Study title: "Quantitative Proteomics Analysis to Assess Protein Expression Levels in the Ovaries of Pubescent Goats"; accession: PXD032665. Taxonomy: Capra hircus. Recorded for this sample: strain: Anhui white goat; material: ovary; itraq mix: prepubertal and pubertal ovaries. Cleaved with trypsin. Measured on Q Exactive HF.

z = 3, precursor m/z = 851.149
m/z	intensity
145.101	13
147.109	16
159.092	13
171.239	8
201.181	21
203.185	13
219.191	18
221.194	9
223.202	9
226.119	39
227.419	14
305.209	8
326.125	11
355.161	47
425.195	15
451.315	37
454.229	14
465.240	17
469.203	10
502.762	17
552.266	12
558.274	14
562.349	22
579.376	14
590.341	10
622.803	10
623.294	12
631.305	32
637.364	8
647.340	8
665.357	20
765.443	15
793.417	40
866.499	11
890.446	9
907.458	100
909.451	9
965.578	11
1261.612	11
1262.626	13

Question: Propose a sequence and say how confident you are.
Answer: [iTRAQ8plex]-C[Carbamidomethyl]SLQNPQEVLIVTWQK[iTRAQ8plex]
Certainty: fairly high

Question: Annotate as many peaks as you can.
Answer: 159.092 = immonium W, 226.119 = int(PQ), 305.209 = whole tag, 355.161 = int(PQE), 451.315 = y1, 454.229 = int(PQEV), 465.240 = b1, 469.203 = int(NPQE), 552.266 = b2, 562.349 = y2-NH3, 579.376 = y2, 637.364 = a3, 647.340 = b3-H2O, 665.357 = b3, 765.443 = y3, 793.417 = b4, 866.499 = y4, 907.458 = b5, 965.578 = y5, 1261.612 = b8, 1262.626 = b8 M+1

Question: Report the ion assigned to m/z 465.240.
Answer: Ion b1 is the peak at m/z 465.240: the first residue (C), charge 1+.

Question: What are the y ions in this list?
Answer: y1, y2, y3, y4 and y5.

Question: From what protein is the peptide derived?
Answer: CD200 molecule (CD200, A0A452G870), residues 56 to 71.